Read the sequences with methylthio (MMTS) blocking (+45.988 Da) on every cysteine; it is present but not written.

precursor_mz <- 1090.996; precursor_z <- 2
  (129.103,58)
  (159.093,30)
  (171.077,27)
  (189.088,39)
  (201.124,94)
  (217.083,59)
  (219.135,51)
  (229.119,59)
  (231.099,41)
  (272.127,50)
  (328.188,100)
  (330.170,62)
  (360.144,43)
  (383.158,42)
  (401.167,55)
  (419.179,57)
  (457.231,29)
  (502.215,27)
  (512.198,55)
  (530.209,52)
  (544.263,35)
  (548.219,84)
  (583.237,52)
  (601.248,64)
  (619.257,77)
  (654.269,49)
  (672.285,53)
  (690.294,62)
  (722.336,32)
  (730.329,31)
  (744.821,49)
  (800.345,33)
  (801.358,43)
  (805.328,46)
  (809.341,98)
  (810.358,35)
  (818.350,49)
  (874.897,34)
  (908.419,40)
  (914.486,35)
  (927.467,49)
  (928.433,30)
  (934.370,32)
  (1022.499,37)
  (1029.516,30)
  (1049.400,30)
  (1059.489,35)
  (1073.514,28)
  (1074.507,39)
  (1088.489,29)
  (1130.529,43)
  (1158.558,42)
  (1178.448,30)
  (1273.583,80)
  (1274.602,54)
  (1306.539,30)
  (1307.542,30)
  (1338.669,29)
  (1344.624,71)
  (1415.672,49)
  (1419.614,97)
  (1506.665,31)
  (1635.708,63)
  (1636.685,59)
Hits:
  TSTEEAADEDEKISEIVDIS (99%)
Molecular formula: C89H145N21O42
Monoisotopic mass: 2179.9856 Da
Matched intensity: 59%
Bonds covered: 15 of 19
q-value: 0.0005
Source protein: Acetolactate synthase small subunit, mitochondrial (ILV6, P25605)
Termini: one end was not made by the enzyme
Order not fixed by the main ion series: T1-S2, T3-E4, V17-D18, I19-S20
Matched peaks: [(219.135, "y2"), (189.088, "b2"), (419.179, "b4"), (548.219, "b5"), (619.257, "b6"), (690.294, "b7"), (805.328, "b8"), (934.370, "b9"), (1049.400, "b10"), (1178.448, "b11"), (1306.539, "b12"), (1419.614, "b13"), (1506.665, "b14"), (1635.708, "b15"), (818.350, "b15++"), (874.897, "b16++"), (201.124, "y2-H2O"), (171.077, "b2-H2O"), (272.127, "b3-H2O"), (401.167, "b4-H2O"), (530.209, "b5-H2O"), (601.248, "b6-H2O"), (672.285, "b7-H2O"), (744.821, "b14-H2O++"), (809.341, "b15-H2O++"), (217.083, "internal SE"), (229.119, "internal DI"), (231.099, "internal TE"), (328.188, "internal IVD"), (330.170, "internal ISE"), (360.144, "internal TEE"), (457.231, "internal EIVD"), (502.215, "internal EDEK"), (1307.542, "b12 M+1")]

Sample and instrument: Organism of origin: Saccharomyces cerevisiae. Recorded for this sample: material: mitochondria; method: Orbitrap Exploris 480, DDA positive mode. Digested with trypsin.